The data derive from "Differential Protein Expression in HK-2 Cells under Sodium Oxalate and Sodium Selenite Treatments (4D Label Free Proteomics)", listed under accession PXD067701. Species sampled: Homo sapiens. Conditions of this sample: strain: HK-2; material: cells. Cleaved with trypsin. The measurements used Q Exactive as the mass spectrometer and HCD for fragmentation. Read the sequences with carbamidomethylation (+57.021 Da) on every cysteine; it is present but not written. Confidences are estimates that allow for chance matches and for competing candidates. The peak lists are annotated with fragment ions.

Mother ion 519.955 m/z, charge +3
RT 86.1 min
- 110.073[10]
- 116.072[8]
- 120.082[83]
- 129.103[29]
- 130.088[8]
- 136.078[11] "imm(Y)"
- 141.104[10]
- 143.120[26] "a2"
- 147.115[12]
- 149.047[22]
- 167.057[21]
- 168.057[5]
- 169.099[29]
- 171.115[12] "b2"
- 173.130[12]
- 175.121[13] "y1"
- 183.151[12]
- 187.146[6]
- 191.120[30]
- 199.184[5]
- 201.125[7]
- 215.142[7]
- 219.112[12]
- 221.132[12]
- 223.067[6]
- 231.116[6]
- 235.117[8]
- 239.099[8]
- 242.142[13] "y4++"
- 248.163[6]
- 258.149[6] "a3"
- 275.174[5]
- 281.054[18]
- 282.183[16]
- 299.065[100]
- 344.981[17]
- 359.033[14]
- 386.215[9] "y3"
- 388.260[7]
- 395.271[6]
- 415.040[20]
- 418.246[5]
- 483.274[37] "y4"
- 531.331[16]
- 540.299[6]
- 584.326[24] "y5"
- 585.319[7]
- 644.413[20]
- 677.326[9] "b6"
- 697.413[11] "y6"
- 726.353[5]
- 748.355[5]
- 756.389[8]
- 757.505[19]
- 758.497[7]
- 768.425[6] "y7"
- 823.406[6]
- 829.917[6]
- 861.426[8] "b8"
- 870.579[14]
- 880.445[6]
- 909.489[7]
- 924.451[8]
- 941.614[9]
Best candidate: IGDYLDIAITPPNR, 99%
PTMs: none; Intensity explained: 20%; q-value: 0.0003; Source protein: Histone deacetylase complex subunit SAP18 (SAP18, O00422); Protein positions: 129-142; Organism: Homo sapiens; Residues whose order the peaks leave open: I1-G2, D3-D6, P12-N13